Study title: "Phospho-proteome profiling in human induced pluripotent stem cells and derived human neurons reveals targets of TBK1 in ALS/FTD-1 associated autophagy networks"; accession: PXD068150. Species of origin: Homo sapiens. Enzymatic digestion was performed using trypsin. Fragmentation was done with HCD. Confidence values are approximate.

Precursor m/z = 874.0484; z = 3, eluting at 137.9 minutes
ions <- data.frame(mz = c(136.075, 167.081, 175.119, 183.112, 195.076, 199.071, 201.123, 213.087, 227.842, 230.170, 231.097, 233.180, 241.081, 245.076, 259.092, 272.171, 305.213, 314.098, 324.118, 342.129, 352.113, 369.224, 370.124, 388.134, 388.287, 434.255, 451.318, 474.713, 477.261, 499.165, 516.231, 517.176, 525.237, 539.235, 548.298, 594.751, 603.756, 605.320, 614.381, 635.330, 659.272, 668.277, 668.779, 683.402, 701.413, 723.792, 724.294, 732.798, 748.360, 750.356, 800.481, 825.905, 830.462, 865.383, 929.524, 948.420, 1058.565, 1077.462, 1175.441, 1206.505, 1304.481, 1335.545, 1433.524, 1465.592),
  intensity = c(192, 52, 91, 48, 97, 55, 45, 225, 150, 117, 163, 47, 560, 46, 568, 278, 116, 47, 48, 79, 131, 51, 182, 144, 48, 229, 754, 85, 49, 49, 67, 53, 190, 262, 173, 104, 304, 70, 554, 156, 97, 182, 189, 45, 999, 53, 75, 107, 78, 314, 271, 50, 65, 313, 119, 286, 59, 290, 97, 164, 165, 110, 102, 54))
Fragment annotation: 701.413 = y(3) | 451.318 = y(1) | 259.092 = internal EE | 241.081 = internal EE-18 | 614.381 = y(2) | 750.356 = b(4) | 865.383 = b(5) | 1077.462 = b(7)-98 | 948.420 = b(6)-98 | 800.481 = y(4) | 434.255 = b(1) | 136.075 = imm. Y | 370.124 = internal EEE-18 | 548.298 = b(2) | 1304.481 = b(8) | 1206.505 = b(8)-98 | 231.097 = internal EE-28 | 635.330 = b(3) | 388.134 = internal EEE | 929.524 = y(5) | 305.213 = tag ion | 1335.545 = b(9)-98 | 1433.524 = b(9) | 1175.441 = b(7) | 1058.565 = y(6) | 517.176 = internal EEEE | 683.402 = y(3)-18
Top candidate: [+304.2071]-ENSDDT[+79.9663]EEEEEEVSYK[+304.2071], 0.99
Formula: C93[13C]14H165N20[15N]4O49P
Cleavages seen: 14 of 15
Organism: Homo sapiens
Residues the ladder does not order: T6-E7